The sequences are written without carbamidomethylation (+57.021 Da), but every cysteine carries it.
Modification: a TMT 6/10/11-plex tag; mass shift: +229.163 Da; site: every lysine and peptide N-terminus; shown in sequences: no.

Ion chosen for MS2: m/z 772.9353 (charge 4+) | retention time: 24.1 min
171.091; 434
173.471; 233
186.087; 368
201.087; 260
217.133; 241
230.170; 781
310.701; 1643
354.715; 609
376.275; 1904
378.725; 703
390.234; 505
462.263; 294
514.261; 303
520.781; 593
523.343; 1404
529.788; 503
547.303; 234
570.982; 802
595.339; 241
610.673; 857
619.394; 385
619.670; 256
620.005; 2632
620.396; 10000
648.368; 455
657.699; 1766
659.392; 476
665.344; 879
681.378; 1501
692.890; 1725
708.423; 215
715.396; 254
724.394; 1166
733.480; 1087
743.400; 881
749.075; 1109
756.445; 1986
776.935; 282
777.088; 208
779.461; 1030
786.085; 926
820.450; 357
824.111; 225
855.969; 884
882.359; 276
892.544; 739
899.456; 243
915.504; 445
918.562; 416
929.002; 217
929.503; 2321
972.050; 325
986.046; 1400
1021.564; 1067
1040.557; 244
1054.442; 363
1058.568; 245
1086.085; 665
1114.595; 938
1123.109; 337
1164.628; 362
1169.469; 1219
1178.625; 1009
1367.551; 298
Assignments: 376.275: y1 +K; 523.343: y2 +F; 620.396: y3 +P; 310.701: y3^2+; 733.480: y4 +L; 918.562: y6 +GQ; 665.344: b4; 899.456: b6 +PH; 514.261: b7^2+ +Q; 692.890: b8^2+ +K; 462.263: b8^3+; 776.935: b10^2+ +PA; 820.450: b11^2+ +S; 547.303: b11^3+; 855.969: b12^2+ +A; 570.982: b12^3+; 929.503: b13^2+ +F; 620.005: b13^3+; 986.046: b14^2+ +I; 657.699: b14^3+; 1021.564: b15^2+ +A; 681.378: b15^3+; 1086.085: b16^2+ +E; 724.394: b16^3+; 1114.595: b17^2+ +G; 743.400: b17^3+; 1178.625: b18^2+ +Q; 786.085: b18^3+; 186.087: int. GQ; 201.087: int. AE; 230.170: intact tag
Interpretation: YGTNPHQKPASAFIAEGQLPFK (0.99)
Matched intensity: 71%; Backbone bonds with an ion: 16 of 21; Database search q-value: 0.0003; From protein: Putative bifunctional purine biosynthesis protein (CTHT_0057880, G0SCN7)

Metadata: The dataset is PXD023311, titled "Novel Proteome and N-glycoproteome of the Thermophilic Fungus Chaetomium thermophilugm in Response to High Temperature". The sample is from Thermochaetoides thermophila. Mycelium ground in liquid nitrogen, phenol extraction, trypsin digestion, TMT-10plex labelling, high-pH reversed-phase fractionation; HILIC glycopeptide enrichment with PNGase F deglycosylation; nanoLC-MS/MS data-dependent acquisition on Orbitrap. Recorded for this sample: strain: CGMCC 3.17990; material: mycelium; medium: CCM medium; time: 3 days growth; temperature: 30, 50 and 55 °C mixed in one TMT set; fraction: 4. The digesting enzyme was trypsin. Which instrument and fragmentation? Q Exactive Plus and HCD.